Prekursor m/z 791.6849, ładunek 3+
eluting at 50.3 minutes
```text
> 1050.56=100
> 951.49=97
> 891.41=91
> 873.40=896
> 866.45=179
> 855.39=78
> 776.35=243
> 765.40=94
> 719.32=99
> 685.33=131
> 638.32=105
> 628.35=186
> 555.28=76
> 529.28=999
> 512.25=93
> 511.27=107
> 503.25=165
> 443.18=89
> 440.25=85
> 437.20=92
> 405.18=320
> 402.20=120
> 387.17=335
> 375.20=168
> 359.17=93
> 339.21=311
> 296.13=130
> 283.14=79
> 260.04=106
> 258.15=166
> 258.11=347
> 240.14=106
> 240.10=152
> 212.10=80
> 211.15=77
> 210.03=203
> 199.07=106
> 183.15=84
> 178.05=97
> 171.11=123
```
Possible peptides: {"ESPLQTPTEDGSEEPGSETSD[Dehydrated]AK": 0.30, "ESPLQTPTEDGSEEPGSETS[Dehydrated]DAK": 0.10}
Measured neutral mass: 2372.033 Da
Peak annotations for the leading candidate: b2-H2O at 199.07; b3-H2O at 296.13; internal PLQ at 339.21; y4 at 402.20; y9++ at 437.20; internal PLQT at 440.25; internal PTED at 443.18; y5 at 503.25; b5 at 555.28; b6-H2O at 638.32; y7 at 719.32; y8 at 776.35; y9-H2O at 855.39; y9 at 873.40

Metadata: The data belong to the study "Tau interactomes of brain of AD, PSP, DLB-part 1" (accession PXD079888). Organism(s): Homo sapiens. T18 anti-misfolded tau immunoprecipitation from PBS- or sarkosyl-soluble brain fractions, on-bead trypsin digestion; nanoLC C18 120 min gradient, Q Exactive DDA Top15 HCD, label-free quantification. Conditions of this sample: material: postmortem brain; clinical group: progressive supranuclear palsy; treatment: pull-down with T18 anti-misfolded tau antibody. The protease used was trypsin. The measurements used Q Exactive as the mass spectrometer and HCD for fragmentation.